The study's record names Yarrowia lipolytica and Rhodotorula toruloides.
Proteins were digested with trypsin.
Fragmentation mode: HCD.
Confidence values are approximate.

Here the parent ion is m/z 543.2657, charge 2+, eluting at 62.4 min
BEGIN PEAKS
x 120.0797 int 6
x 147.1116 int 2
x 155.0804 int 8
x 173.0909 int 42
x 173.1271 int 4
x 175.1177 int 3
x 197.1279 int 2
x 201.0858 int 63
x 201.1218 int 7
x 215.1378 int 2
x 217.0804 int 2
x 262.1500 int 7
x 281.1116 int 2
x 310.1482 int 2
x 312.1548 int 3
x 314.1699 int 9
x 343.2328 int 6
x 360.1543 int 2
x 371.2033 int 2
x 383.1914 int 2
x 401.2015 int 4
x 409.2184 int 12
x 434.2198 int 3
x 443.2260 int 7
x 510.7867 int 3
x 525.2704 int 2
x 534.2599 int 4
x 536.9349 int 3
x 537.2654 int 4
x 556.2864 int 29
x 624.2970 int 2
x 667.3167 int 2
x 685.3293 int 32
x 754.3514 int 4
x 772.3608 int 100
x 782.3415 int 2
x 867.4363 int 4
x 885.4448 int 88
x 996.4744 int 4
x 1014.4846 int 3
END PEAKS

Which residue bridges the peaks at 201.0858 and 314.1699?
The step is 113.0841; leucine or isoleucine (L/I) has residue mass 113.0841 and matches it.

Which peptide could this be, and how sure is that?
- AELSEFFSR	near certain

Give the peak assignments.
Imm-F at 120.0797 | a2 at 173.0909 | int. LS-28 at 173.1271 | y1 at 175.1177 | b2 at 201.0858 | int. LS at 201.1218 | int. SE at 217.0804 | y2 at 262.1500 | b3 at 314.1699 | b4-18 at 383.1914 | b4 at 401.2015 | y3 at 409.2184 | y7-18^2 at 434.2198 | y7^2 at 443.2260 | precursor-18^2 at 534.2599 | y4 at 556.2864 | y5-18 at 667.3167 | y5 at 685.3293 | y6-18 at 754.3514 | y6 at 772.3608 | y7-18 at 867.4363 | y7 at 885.4448 | y8-18 at 996.4744 | y8 at 1014.4846

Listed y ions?
y1, y2, y3, y4, y5, y6, y7 and y8.

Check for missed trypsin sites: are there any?
Missed cleavages: none.

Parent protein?
40S ribosomal protein S3 (Rt10032_c19g6211, A0A511KRP3, Rhodotorula toruloides), residues 21 to 29; the same sequence is also encoded elsewhere (other genes: 2).